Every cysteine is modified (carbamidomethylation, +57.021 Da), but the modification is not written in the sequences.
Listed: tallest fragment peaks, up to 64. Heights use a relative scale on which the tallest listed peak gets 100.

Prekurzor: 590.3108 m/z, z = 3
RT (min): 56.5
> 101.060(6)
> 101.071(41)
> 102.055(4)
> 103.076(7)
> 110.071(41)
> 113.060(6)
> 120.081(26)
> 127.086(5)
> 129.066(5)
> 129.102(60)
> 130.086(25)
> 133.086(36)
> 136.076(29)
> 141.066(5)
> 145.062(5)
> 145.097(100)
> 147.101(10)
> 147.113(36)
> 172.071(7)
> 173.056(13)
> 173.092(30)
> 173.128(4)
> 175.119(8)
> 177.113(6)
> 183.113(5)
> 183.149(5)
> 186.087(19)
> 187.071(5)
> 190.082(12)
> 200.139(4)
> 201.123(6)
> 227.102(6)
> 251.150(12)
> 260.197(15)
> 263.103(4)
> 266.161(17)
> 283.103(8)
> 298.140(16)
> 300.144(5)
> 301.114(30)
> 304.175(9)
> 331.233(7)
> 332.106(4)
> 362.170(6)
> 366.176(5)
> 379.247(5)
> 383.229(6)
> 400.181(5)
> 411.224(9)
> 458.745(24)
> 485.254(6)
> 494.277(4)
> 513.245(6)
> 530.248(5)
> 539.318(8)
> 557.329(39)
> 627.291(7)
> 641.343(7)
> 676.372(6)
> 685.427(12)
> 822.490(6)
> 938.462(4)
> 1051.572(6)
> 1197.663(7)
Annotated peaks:
- 101.071: immonium Q
- 102.055: immonium E
- 110.071: immonium H
- 120.081: immonium F
- 129.102: y1-H2O
- 130.086: y1-NH3
- 145.097: a2
- 147.113: y1
- 173.092: b2
- 260.197: y2
- 298.140: int PEA
- 301.114: int DGQ
- 331.233: y3
- 362.170: int VFD
- 366.176: int DLH
- 379.247: int LHK
- 400.181: int DGQV
- 411.224: int PEAI
- 513.245: int FDLH
- 539.318: y5-H2O
- 557.329: y5
- 685.427: y6
- 822.490: y7
- 1197.663: y10
Candidate: TADGQVFDLHKPEAIK - very high, 99%
Modifications: none | Precursor error: -2.8 ppm | Matched intensity: 61% | Bond coverage: 8 of 15 | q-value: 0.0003 | Precursor neutral mass: 1767.911 Da

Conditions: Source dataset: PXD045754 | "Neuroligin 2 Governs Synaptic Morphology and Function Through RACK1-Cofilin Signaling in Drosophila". Sample organism: Drosophila melanogaster. The study asks how Drosophila Neuroligin 2 (DNlg2) controls F-actin assembly at the neuromuscular junction. Mass spectrometry was used to find DNlg2-interacting proteins. One experiment used GFP-Trap pull-down of EGFP-tagged DNlg2 against a GFP-only control. The other used GST pull-downs of the extracellular and intracellular DNlg2 fragments incubated with adult fly head lysate. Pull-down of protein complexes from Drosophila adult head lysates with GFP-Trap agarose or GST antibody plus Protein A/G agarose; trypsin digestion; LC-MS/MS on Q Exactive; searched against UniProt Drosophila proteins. Recorded for this sample: extract: affinity pull-down. The digestion used trypsin. The peptide ions were fragmented by HCD; the mass spectrometer was Q Exactive.